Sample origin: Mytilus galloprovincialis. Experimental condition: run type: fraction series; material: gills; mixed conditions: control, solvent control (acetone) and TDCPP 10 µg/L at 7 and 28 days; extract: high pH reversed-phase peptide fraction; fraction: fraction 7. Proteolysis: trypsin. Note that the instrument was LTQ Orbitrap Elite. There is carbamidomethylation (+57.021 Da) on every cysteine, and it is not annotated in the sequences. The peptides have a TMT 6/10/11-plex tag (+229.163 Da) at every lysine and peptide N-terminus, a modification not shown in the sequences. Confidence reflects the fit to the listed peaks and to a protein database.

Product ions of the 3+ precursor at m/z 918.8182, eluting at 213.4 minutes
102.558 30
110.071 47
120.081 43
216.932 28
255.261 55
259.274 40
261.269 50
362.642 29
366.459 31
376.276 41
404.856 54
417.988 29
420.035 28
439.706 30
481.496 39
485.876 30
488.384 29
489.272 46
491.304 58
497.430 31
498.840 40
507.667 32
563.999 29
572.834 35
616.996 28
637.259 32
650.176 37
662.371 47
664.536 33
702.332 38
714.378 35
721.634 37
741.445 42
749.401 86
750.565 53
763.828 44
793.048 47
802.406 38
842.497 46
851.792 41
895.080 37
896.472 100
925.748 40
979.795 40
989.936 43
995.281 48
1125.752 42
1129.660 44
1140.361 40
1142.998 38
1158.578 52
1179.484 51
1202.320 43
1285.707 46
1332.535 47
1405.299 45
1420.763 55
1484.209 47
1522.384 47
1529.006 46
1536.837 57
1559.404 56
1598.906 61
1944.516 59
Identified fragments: y_1 at 376.276, y_2 at 491.304, y_4 at 741.445, y_5 at 842.497, b_4 at 662.371, b_5 at 749.401, b_6 at 896.472, imm. H at 110.071, imm. F at 120.081
Leading candidate: DFGLSFPESSVQELFTHIDK
Match confidence: highly likely
Molecular formula: C121[13C]8H194N26[15N]2O38; Theoretical neutral mass: 2753.4318 Da; Precursor mass error: +0.4 ppm; Matched intensity: 18%; Bonds covered: 7 of 19; Precursor neutral mass: 2753.433 Da; Residues the ladder does not order: D1-L4, P7-F15, H17-I18